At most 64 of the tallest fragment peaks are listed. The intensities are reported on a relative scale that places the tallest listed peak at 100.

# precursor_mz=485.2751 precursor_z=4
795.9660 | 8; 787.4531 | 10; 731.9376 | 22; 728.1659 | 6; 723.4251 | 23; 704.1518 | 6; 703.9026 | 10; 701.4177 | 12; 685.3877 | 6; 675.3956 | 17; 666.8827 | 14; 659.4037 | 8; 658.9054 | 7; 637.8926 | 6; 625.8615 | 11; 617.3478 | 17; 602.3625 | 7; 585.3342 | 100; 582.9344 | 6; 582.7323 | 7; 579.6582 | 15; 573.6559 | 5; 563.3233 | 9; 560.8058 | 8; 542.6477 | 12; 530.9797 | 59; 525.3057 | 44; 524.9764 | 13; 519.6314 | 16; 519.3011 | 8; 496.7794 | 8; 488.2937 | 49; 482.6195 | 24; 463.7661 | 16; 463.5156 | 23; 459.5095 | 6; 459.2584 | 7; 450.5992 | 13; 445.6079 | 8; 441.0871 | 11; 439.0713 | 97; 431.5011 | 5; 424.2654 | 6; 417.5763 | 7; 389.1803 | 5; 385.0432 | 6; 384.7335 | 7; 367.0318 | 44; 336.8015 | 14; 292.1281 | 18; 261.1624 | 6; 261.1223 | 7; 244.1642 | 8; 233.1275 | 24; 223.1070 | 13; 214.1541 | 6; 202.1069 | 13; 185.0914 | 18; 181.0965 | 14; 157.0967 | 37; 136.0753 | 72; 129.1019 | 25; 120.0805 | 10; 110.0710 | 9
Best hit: SPYQLVLQHSRLRGRQ
P(correct): 0.90
Close rivals: nothing close
PTMs: none | Chemical formula: C84H140N30O23 | Monoisotopic mass: 1937.0708 Da | Error: +0.3 ppm | Cleavages seen: 6 of 15 | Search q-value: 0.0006 | Source protein: Transforming growth factor-beta-induced protein ig-h3 (TGFBI, Q15582) | Protein positions: 28-43 | Organism: Homo sapiens | Measured neutral mass: 1937.071 Da | Order not fixed by the main ion series: L7-Q16
Interpreted peaks:
mz,ion
585.3342,y14+++
136.0753,imm. Y
530.9797,y13+++
488.2937,y12+++
157.0967,a2
233.1275,internal PY-CO
463.5156,y15++++
723.4251,y12-NH3++
731.9376,y12++
185.0914,b2
292.1281,internal YQ
675.3956,y11++
617.3478,y10-NH3++
463.7661,y15++++ M+1
666.8827,y11-NH3++
450.5992,y11+++
625.8615,y10++
787.4531,y13-NH3++
110.0710,imm. H
795.9660,y13++
496.7794,y8-NH3++
560.8058,y9-NH3++
261.1223,internal PY
384.7335,y6-NH3++
417.5763,y10+++
389.1803,internal PYQ

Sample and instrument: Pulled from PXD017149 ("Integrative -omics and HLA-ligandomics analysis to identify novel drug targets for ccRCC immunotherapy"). Origin (species): Homo sapiens. Digestion: none; peptides measured without protease treatment. Mass spectrometer LTQ Orbitrap, fragmentation HCD.